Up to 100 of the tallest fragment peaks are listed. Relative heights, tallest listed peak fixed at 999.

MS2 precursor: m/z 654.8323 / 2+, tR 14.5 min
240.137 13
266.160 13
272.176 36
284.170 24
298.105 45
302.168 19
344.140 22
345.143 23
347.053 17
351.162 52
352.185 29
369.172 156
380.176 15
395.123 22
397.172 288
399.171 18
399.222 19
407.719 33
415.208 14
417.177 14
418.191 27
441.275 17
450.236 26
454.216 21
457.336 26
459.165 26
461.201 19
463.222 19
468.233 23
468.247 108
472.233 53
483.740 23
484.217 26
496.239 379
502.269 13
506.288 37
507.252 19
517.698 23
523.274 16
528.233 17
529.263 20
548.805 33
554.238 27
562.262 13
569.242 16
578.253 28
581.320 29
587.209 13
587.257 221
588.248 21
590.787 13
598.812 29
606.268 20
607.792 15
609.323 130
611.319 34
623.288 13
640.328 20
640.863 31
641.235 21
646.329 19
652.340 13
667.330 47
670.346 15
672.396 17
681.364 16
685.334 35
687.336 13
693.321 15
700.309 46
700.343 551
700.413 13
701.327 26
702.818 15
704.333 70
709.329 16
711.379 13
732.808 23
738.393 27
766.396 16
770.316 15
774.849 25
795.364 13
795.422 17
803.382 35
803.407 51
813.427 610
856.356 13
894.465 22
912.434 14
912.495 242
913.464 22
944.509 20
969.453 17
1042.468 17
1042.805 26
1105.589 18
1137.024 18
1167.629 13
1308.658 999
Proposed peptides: {"(pyro)-EGEVVIIDGMHK": "75%"}
Neutral mass: 1307.650 Da
Ions assigned: 266.160 y2-H2O, 284.170 y2, 298.105 b3, 397.172 b4, 399.222 int IIDG, 415.208 y3, 417.177 int IDGM, 468.247 a5, 472.233 y4, 496.239 b5, 506.288 y9++, 569.242 y5-H2O, 587.257 y5, 609.323 b6, 700.343 y6, 795.422 y7-H2O, 813.427 y7, 894.465 b9, 912.495 y8, 1308.658 precursor

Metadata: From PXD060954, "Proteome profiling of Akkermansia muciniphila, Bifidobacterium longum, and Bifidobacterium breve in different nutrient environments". The analysed material came from Akkermansia muciniphila ATCC BAA-835. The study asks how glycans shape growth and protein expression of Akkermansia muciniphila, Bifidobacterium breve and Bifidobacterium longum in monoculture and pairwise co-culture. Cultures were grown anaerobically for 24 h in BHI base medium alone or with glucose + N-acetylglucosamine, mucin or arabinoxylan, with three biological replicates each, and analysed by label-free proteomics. Conditions of this sample: strain: ATCC BAA-835; treatment: monoculture; medium: BHI base medium; material: cell pellet; time: 24 h. Cleavage enzyme: trypsin. Analysis was carried out on timsTOF Pro.